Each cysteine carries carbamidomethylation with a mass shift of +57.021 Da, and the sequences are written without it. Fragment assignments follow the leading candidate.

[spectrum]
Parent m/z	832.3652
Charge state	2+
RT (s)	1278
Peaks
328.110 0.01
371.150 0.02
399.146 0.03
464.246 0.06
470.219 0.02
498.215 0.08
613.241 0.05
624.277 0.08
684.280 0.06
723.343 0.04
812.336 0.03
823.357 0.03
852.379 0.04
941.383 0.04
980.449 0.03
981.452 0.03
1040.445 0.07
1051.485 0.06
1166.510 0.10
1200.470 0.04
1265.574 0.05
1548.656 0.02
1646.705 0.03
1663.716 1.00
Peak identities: y4 = 464.246, y5 +C = 624.277, y6 +V = 723.343, y7 +E = 852.379, y8 +Q = 980.449, y9 +A = 1051.485, y10 +D = 1166.510, y11 +V = 1265.574, b3 +DPD = 328.110, b4 +A = 399.146, b5 +V = 498.215, b6 +D = 613.241, b7 +A = 684.280, b8 +Q = 812.336, b9 +E = 941.383, b10 +V = 1040.445, b11 +C = 1200.470, a4 = 371.150, a5 = 470.219, p-H2O 2+ = 823.357, p = 1663.716, y8 iso1 = 981.452
Interpretation: DPDAVDAQEVCPGYK (98%)
Mods: only the fixed ones; Formula: C70H106N18O27S; Precursor error: -2.2 ppm; Explained intensity: 97%; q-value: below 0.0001; Precursor neutral mass: 1662.716 Da

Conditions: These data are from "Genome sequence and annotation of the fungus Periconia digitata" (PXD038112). Origin (species): Periconia digitata. Recorded for this sample: strain: Y3 (CNCM I-4278); material: mycelium. Proteolysis was carried out with trypsin. Instrument used: timsTOF Pro.